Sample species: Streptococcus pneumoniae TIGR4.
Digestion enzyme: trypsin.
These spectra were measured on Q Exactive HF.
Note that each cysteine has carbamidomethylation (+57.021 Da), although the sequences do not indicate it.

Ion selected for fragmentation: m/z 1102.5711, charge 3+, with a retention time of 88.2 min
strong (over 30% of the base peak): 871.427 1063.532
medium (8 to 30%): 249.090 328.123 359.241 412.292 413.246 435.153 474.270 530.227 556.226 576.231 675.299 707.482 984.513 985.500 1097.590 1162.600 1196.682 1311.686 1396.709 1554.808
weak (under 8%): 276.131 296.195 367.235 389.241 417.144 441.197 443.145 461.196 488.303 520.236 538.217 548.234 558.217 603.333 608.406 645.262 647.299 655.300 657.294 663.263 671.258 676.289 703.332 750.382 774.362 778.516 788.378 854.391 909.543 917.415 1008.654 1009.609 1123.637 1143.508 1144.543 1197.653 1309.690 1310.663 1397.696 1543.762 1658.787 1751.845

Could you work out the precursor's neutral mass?
Result 3304.691 Da; calc: (m/z − 1.00728) × 3.

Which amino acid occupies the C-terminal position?
Arginine, R.

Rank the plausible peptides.
KLGIPVVAMVDTNTDPDDIDVIIPANDDAIR
Conf.: 99%

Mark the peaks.
b_6-NH3++ at 296.20 | y_3 at 359.24 | int(GIPV) at 367.24 | b_4 at 412.29 | int(PDDI) at 441.20 | y_4 at 474.27 | int(PDDID) at 556.23 | b_6 at 608.41 | y_6 at 703.33 | b_7 at 707.48 | y_7 at 774.36 | b_8 at 778.52 | y_8-NH3 at 854.39 | y_8 at 871.43 | b_9 at 909.54 | y_9 at 984.51 | y_10 at 1097.59 | b_11 at 1123.64 | y_11 at 1196.68 | y_12 at 1311.69 | b_15 at 1554.81
Another precursor seems to contribute: M[Oxidation]TGEIDFSFVPSEFDVIEK, 2+, precursor 1103.52. Ions: b_2 at 249.09 | y_3 at 389.24 | b_4 at 435.15 | y_4 at 488.30 | b_5 at 548.23 | y_5 at 603.33 | b_6 at 663.26 | y_9 at 1063.53 | y_10 at 1162.60 | y_13 at 1543.76 | y_14 at 1658.79